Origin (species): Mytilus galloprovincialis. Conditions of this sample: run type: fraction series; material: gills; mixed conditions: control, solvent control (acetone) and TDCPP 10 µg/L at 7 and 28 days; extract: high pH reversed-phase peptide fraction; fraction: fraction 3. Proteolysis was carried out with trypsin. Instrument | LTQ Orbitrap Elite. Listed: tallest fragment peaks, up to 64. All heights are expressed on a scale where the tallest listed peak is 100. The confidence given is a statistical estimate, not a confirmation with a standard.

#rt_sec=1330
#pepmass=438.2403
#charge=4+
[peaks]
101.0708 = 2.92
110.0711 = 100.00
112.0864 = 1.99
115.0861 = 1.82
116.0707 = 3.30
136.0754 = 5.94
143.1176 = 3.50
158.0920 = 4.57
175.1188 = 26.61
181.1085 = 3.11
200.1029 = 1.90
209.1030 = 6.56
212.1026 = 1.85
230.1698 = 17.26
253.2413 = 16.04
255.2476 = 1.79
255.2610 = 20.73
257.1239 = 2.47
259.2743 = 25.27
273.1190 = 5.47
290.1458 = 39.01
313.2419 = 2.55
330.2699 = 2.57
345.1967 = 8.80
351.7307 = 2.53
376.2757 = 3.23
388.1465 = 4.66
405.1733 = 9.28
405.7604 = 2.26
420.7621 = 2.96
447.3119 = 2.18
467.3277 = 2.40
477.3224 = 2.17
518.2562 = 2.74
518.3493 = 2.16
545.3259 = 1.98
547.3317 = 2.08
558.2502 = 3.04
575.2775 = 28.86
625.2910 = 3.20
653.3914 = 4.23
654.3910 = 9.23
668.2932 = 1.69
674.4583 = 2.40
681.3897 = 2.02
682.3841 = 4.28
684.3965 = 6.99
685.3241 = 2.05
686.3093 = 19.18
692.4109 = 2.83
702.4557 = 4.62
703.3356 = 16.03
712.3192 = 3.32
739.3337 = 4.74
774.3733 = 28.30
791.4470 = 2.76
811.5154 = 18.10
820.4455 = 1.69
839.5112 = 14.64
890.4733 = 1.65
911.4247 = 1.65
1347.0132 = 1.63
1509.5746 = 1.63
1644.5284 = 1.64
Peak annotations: 175.12 (y1 +R), 290.15 (y2 +D), 405.17 (y3 +D), 518.26 (y4 +L), 575.28 (y5 +G), 703.34 (y6 +Q), 774.37 (y7 +A), 911.42 (y8 +H), 345.20 (b1 +[+229.1629]-D), 702.46 (b2 +K[+229.1629]), 351.73 (b2^2), 839.51 (b3 +H), 158.09 (y1-NH3), 273.12 (y2-NH3), 388.15 (y3-NH3), 558.25 (y5-NH3), 685.32 (y6-H2O), 686.31 (y6-NH3), 674.46 (a2), 811.52 (a3), 181.11 (internal-HA-CO), 200.10 (internal-AQ), 209.10 (internal-HA), 257.12 (internal-AQG), 101.07 (Q immonium), 110.07 (H immonium), 112.09 (R-NH3 immonium), 230.17 (intact tag)
Peptide call: [+229.1629]-DK[+229.1629]HHAQGLDDR
Posterior probability: 99%
Modified residues: a TMT 6/10/11-plex tag on the N-terminus and a TMT 6/10/11-plex tag on K2 | Molecular formula: C68[13C]8H122N22[15N]2O23 | Error: -0.2 ppm | Intensity explained: 70% | Cleavages seen: 10 of 10 | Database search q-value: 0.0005 | Source protein: Tektin (MGAL_10B037938, A0A8B6HQ37)